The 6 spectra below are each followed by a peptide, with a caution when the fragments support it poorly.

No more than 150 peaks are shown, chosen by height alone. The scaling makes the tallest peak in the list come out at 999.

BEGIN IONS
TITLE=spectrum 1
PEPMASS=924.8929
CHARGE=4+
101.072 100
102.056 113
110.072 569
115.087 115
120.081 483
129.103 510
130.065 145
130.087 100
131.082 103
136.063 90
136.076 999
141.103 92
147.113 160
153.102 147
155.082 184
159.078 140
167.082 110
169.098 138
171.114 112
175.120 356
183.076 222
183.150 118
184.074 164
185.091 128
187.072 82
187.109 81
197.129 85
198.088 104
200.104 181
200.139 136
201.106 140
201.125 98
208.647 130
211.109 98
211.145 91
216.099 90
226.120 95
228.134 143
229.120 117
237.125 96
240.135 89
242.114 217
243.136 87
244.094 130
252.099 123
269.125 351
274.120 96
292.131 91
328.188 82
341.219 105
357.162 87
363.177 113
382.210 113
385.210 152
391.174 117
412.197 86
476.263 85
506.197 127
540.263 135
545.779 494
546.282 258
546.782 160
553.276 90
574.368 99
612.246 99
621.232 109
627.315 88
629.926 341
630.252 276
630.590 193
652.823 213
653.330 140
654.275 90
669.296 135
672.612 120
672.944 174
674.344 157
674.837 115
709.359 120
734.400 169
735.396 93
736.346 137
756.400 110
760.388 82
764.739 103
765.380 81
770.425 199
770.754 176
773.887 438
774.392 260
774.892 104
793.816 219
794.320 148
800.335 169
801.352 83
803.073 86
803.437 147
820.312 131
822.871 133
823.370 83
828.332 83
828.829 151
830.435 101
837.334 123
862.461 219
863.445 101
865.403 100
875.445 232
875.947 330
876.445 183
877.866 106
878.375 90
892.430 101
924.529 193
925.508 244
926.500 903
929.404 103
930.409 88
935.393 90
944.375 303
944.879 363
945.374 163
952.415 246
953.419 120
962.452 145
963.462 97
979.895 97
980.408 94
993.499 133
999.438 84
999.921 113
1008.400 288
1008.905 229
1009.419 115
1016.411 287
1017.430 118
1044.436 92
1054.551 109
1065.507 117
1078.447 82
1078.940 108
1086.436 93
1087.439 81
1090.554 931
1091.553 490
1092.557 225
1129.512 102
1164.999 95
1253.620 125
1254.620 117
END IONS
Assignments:
- 147.113: y1
- 574.368: y5
- 734.400: y6
- 862.461: y7
- 993.499: y8
- 1090.554: y9
- 545.779: y9^2+
- 1253.620: y10
- 627.315: y10^2+
- 129.103: y1-18
- 130.087: y1-17
- 200.139: y3-17^2+
- 1129.512: y21-17^2+
- 183.076: b2-98
- 391.174: b4-98
- 506.197: b5-98
- 621.232: b6-98
- 1086.436: b10-98
- 612.246: b11-98^2+
- 793.816: b14-98^2+
- 837.334: b15-98^2+
- 944.375: b17-98^2+
- 979.895: b18-98^2+
- 198.088: int. GAS-18
- 200.104: int. AGA
- 216.099: int. GAS
- 244.094: int. DAG
- 357.162: int. PMQ
- 101.072: immonium Q
- 102.056: immonium E
- 110.072: immonium H
- 120.081: immonium F
- 136.076: immonium Y
- 546.282: y9^2+ isotope
- 546.782: y9^2+ 2nd isotope
- 794.320: b14-98^2+ isotope
- 944.879: b17-98^2+ isotope
- 945.374: b17-98^2+ 2nd isotope
- 1087.439: b10-98 isotope
- 1091.553: y9 isotope
- 1092.557: y9 2nd isotope
- 1254.620: y10 isotope
Match: [Acetyl]-S[Phospho]AAHDDAQHEHTFDSVDAGASATYPMQC[Carbamidomethyl]SALRK 99%

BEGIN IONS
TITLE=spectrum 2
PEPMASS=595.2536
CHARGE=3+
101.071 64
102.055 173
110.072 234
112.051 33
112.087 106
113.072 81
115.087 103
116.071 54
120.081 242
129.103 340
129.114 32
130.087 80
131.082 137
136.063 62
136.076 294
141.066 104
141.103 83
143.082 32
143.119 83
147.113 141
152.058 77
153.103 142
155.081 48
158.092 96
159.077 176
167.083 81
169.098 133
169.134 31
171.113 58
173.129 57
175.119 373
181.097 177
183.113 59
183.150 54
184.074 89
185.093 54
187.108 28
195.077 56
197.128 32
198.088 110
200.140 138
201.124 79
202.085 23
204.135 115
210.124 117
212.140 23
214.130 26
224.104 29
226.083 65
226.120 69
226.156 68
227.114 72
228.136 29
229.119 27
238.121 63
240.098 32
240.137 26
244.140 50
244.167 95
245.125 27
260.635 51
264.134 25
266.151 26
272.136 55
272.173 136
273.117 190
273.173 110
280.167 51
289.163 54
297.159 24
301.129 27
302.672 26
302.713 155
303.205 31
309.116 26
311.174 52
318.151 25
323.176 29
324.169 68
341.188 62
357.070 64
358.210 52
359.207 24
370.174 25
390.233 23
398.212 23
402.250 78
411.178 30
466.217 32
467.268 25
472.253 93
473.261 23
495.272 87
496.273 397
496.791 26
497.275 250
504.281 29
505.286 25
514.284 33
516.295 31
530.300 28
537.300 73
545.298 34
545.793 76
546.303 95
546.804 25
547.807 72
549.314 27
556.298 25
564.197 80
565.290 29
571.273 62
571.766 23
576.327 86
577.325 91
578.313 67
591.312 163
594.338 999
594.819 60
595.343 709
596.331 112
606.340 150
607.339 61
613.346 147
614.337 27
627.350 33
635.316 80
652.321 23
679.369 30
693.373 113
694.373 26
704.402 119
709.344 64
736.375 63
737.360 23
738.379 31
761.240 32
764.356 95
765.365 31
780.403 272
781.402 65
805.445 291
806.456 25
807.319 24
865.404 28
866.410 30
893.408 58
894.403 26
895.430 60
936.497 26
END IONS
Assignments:
- 175.119: y1
- 289.163: y2
- 402.250: y3
- 549.314: y4
- 606.340: y5
- 693.373: y6
- 780.403: y7
- 936.497: y9
- 214.130: b2
- 761.240: b6
- 158.092: y1-17
- 272.136: y2-17
- 564.197: b5-98
- 807.319: b8-98
- 129.114: a1
- 112.087: immonium R-17
- 120.081: immonium F
- 607.339: y5 isotope
- 694.373: y6 isotope
- 781.402: y7 isotope
Match: RGS[Phospho]S[Phospho]NVSGVSSGFLNR 90%

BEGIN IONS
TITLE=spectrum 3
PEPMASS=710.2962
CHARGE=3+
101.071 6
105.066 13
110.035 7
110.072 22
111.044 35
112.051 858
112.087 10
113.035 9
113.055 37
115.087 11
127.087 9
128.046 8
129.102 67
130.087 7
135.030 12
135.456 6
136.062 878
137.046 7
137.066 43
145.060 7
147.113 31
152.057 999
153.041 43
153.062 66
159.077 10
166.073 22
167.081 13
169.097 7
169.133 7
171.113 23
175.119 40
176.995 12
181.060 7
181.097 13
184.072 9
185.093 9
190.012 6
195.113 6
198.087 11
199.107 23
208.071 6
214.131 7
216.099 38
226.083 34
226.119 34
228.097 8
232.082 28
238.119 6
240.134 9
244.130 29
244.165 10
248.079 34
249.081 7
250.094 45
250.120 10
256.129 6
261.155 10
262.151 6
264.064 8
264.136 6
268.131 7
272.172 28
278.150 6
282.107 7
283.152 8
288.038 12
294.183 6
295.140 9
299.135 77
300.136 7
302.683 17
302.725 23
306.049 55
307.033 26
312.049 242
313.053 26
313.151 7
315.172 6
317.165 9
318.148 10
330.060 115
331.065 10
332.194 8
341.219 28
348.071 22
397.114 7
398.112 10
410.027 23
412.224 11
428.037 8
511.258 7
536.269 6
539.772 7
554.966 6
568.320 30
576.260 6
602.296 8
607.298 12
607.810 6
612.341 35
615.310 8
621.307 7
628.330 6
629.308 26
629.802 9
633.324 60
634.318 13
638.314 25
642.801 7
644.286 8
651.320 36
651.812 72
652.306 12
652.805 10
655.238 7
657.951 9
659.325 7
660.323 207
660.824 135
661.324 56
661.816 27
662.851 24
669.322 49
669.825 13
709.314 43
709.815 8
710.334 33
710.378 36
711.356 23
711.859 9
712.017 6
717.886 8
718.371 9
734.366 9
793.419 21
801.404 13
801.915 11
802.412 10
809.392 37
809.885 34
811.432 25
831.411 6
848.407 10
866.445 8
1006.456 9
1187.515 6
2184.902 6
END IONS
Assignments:
- 147.113: y1
- 536.269: y6
- 633.324: y7
- 317.165: y7^2+
- 734.366: y8
- 848.407: y9
- 129.102: y1-18
- 130.087: y1-17
- 615.310: y7-18
- 655.238: b10-18
- 145.060: a2
Match: DGGGGGGSGAAT[Phospho]PTSANTPGASSSK 25% / DGGGGGGSGAATPTS[Phospho]ANTPGASSSK 10% / DGGGGGGSGAATPTSANT[Phospho]PGASSSK 10% / DGGGGGGS[Phospho]GAATPTSANTPGASSSK 5%
Too few site-determining ions to place the modification firmly.

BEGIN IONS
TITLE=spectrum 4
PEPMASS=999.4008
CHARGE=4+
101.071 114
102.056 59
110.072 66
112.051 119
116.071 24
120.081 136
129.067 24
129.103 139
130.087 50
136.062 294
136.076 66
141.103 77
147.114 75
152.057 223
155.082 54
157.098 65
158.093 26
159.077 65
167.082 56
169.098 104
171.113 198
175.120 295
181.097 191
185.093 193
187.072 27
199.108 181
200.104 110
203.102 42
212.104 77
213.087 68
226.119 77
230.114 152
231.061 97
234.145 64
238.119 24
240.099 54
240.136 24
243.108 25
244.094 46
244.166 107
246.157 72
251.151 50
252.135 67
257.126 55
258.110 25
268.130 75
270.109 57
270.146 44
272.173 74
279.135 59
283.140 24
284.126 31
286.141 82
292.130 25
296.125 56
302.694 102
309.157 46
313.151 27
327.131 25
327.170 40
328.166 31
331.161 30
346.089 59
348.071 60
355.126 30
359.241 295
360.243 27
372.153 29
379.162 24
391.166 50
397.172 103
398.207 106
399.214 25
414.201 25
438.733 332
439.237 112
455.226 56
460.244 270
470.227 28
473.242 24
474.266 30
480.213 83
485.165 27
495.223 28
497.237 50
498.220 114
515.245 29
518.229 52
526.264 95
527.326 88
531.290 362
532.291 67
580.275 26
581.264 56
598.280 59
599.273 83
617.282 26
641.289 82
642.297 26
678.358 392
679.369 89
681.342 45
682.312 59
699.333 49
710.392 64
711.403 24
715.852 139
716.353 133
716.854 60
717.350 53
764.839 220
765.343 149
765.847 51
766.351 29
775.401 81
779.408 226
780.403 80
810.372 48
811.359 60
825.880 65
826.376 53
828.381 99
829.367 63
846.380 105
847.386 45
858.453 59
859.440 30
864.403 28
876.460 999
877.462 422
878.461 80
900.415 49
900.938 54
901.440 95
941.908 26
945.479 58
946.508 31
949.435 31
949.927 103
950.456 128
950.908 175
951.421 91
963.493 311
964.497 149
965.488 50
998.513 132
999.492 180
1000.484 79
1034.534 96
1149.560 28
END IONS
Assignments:
- 175.120: y1
- 246.157: y2
- 359.241: y3
- 474.266: y4
- 531.290: y5
- 678.358: y6
- 779.408: y7
- 876.460: y8
- 438.733: y8^2+
- 963.493: y9
- 1034.534: y10
- 1149.560: y11
- 230.114: b2
- 331.161: b3
- 158.093: y1-17
- 858.453: y8-18
- 859.440: y8-17
- 945.479: y9-18
- 473.242: y9-18^2+
- 212.104: b2-18
- 213.087: b2-17
- 313.151: b3-18
- 414.201: b4-98
- 515.245: b5-98
- 846.380: b8-98
- 101.071: a1
- 252.135: int. PTA-18
- 268.130: int. SPT-18
- 270.146: int. PTA
- 286.141: int. SPT
- 346.089: int. DDD
- 372.153: int. QQD
- 398.207: int. PTAQ
- 485.165: int. TTT[Phospho]T
- 518.229: int. PTFGD
- 526.264: int. PTAQQ
- 641.289: int. PTAQQD
- 102.056: immonium E
- 120.081: immonium F
- 360.243: y3 isotope
- 399.214: int. PTAQ isotope
- 439.237: y8^2+ isotope
- 532.291: y5 isotope
- 642.297: int. PTAQQD isotope
- 847.386: b8-98 isotope
- 877.462: y8 isotope
- 878.461: y8 2nd isotope
- 964.497: y9 isotope
Match: QTTT[Phospho]TTTEPTAQQDQESNDNNDDDDDASPTFGDLAR 20% / QTTTT[Phospho]TTEPTAQQDQESNDNNDDDDDASPTFGDLAR 20% / QTTTTT[Phospho]TEPTAQQDQESNDNNDDDDDASPTFGDLAR 15% / QTTTTTT[Phospho]EPTAQQDQESNDNNDDDDDASPTFGDLAR 15%
Too few site-determining ions to place the modification firmly.

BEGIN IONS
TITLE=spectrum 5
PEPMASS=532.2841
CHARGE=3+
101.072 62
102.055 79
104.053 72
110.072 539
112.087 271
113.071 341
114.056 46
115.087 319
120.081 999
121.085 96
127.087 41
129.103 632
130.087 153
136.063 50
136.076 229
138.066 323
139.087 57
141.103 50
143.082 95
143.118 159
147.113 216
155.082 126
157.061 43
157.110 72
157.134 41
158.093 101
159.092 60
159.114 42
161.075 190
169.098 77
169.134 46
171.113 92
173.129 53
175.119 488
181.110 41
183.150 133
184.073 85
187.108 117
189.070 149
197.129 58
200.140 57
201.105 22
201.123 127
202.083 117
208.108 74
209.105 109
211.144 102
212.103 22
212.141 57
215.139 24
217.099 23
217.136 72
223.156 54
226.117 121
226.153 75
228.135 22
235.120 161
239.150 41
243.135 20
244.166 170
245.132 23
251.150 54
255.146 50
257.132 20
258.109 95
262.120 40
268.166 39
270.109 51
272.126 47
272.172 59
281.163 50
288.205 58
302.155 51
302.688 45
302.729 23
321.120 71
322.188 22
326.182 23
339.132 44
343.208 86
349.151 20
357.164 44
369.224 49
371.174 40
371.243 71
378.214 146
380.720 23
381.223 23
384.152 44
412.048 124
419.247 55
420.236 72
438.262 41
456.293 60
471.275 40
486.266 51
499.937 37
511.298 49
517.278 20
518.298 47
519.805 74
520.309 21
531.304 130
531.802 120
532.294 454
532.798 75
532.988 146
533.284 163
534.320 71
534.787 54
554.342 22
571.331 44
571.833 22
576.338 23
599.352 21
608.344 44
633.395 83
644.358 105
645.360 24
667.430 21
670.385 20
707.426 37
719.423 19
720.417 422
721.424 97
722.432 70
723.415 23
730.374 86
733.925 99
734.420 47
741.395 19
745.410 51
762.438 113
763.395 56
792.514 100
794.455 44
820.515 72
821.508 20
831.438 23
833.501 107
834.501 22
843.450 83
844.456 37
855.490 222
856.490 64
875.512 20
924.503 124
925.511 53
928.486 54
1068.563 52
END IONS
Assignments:
- 175.119: y1
- 288.205: y2
- 730.374: y6
- 843.450: y7
- 486.266: y8^2+
- 1068.563: y9
- 534.787: y9^2+
- 143.082: b2
- 258.109: b3
- 157.110: y1-18
- 158.093: y1-17
- 115.087: a2
- 101.072: immonium Q
- 104.053: immonium M
- 110.072: immonium H
- 112.087: immonium R-17
- 844.456: y7 isotope
Match: AADVGIPQLSMHSIR 99%

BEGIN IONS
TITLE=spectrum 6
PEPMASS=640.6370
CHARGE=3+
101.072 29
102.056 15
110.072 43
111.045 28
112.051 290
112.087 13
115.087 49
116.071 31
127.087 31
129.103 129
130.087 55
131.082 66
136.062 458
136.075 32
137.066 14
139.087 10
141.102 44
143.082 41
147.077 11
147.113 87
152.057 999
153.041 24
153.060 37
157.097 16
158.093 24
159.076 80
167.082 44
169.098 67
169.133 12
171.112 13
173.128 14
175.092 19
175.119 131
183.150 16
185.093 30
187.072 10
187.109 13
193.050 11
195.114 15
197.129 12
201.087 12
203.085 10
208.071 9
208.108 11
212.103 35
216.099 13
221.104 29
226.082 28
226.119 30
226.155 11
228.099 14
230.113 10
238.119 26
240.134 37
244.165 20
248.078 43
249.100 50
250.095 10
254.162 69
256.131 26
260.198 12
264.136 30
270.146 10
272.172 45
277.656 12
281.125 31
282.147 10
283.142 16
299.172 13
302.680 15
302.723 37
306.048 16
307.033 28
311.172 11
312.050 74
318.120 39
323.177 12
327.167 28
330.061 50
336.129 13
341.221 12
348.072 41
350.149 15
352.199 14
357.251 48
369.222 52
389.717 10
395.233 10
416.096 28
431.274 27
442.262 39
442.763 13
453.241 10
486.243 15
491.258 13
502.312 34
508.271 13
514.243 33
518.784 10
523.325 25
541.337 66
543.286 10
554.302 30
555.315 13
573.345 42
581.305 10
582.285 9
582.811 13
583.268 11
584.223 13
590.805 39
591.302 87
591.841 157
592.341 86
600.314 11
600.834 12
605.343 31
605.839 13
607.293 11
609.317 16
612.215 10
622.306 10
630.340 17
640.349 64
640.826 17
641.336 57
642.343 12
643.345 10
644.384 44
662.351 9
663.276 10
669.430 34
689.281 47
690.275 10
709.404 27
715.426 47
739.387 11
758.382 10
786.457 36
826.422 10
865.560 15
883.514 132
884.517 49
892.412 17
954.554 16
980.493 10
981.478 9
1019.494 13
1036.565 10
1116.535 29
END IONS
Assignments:
- 175.119: y1
- 431.274: y4
- 502.312: y5
- 573.345: y6
- 644.384: y7
- 715.426: y8
- 786.457: y9
- 883.514: y10
- 442.262: y10^2+
- 954.554: y11
- 605.343: y14^2+
- 662.351: y15^2+
- 159.076: b2
- 158.093: y1-17
- 228.099: b3-18
- 131.082: a2
- 112.087: immonium R-17
- 442.763: y10^2+ isotope
- 605.839: y14^2+ isotope
- 884.517: y10 isotope
Match: SASSS[Phospho]PNPSAAPAAAAAAGKR 60% / SASS[Phospho]SPNPSAAPAAAAAAGKR 15% / SAS[Phospho]SSPNPSAAPAAAAAAGKR 10%
Too few site-determining ions to place the modification firmly.

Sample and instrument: The sample derives from Neurospora crassa. Protein cleavage by trypsin. Spectra were acquired on Q Exactive.